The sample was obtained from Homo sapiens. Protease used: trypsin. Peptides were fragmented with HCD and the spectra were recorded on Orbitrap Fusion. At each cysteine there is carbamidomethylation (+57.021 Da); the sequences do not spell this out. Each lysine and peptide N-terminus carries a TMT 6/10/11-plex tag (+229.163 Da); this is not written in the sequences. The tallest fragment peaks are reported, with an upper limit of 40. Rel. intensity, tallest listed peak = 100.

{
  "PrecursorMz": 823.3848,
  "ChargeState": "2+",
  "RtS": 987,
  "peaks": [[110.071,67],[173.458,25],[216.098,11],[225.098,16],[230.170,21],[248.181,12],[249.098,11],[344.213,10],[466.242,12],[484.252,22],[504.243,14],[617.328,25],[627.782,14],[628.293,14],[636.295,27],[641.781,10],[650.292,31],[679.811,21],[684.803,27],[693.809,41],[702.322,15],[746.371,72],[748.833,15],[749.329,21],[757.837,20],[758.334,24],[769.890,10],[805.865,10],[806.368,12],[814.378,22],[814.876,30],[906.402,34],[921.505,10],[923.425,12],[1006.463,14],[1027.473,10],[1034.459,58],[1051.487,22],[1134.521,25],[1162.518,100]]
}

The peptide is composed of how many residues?
Residues: 11.

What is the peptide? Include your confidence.
NCLECQQHSQL
ID confidence: firm, 99%

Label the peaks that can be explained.
y4 (484.252); b1 (344.213); b2 (504.243); b3 (617.328); b4 (746.371); b5 (906.402); b6 (1034.459); b7 (1162.518); b8++ (650.292); b9++ (693.809); b10++ (757.837); y4-H2O (466.242); b8-NH3++ (641.781); b9-H2O++ (684.803); b10-H2O++ (748.833); b10-NH3++ (749.329); a6 (1006.463); a7 (1134.521); precursor-H2O++ (814.378); precursor-NH3++ (814.876); internal SQ (216.098); internal HS (225.098); imm H (110.071); intact tag (230.170); b10++ 13C (758.334)

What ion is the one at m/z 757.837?
m/z 757.837 is labelled b10++, which refers to the first 10 residues (NCLECQQHSQ), charge 2+.